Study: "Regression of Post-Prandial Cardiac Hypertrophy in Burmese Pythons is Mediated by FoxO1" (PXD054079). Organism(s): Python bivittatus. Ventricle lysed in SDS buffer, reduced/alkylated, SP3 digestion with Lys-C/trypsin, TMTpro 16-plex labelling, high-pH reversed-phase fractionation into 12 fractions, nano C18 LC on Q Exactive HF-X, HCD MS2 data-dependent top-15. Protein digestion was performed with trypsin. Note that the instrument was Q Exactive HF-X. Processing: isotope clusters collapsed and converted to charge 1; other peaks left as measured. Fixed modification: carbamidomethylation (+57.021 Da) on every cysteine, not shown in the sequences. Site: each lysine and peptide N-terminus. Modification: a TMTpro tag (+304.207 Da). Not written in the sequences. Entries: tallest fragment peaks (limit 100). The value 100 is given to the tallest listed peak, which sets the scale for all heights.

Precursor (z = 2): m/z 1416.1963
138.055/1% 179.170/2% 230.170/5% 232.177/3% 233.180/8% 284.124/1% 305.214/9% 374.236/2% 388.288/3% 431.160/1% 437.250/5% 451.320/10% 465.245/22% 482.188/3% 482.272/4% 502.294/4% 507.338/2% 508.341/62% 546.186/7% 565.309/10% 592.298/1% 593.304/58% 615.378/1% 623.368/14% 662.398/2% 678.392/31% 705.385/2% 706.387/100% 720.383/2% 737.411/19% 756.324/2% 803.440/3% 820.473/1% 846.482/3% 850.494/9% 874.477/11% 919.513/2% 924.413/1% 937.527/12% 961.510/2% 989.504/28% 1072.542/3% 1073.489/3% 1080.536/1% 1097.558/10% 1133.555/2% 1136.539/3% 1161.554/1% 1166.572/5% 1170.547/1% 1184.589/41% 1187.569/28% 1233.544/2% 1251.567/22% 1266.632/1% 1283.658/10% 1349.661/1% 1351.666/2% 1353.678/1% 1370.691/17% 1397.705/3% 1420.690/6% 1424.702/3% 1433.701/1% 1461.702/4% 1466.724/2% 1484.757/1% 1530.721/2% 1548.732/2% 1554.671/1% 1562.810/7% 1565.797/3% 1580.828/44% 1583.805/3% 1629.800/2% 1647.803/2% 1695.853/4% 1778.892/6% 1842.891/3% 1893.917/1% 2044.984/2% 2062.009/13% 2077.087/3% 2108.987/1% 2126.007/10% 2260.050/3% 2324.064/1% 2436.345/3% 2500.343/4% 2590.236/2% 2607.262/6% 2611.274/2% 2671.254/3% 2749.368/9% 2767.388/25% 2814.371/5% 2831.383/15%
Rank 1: CQLPADM[Oxidation]DPLSVSCSLNDGK (0.99)
Formula: C105[13C]14H197N27[15N]4O41S3
Theoretical neutral mass: 2830.3796 Da
Precursor mass error: -0.6 ppm
Explained intensity: 83%
Species: Python bivittatus
Order taken from the database: P9-L10
Marked peaks:
284.124  PAD internal
305.214  tag ion
431.160  PADM[Oxidation] internal
437.250  a1
451.320  y1
465.245  b1
508.341  y2
546.186  PADM[Oxidation]D internal
565.309  a2
593.304  b2
623.368  y3
678.392  a3
706.387  b3
720.383  y4-NH3
737.411  y4
803.440  b4
846.482  a5
850.494  y5
874.477  b5
919.513  y6-H2O
937.527  y6
961.510  a6
989.504  b6
1072.542  b7-CH4SO
1080.536  y7-NH3
1097.558  y7
1136.539  b7
1166.572  y8-H2O
1184.589  y8
1187.569  b8-CH4SO
1251.567  b8
1266.632  y9-NH3
1283.658  y9
1370.691  y10
1397.705  b10-CH4SO
1433.701  a10
1461.702  b10
1484.757  b11-CH4SO
1530.721  b11-H2O
1548.732  b11
1562.810  y12-H2O
1580.828  y12
1583.805  b12-CH4SO
1629.800  b12-H2O
1647.803  b12
1695.853  y13
1778.892  y14-CH4SO
1842.891  y14
1893.917  y15-CH4SO
2062.009  y17-CH4SO
2108.987  y17-NH3
2126.007  y17
2260.050  b18-CH4SO
2324.064  b18
2831.383  precursor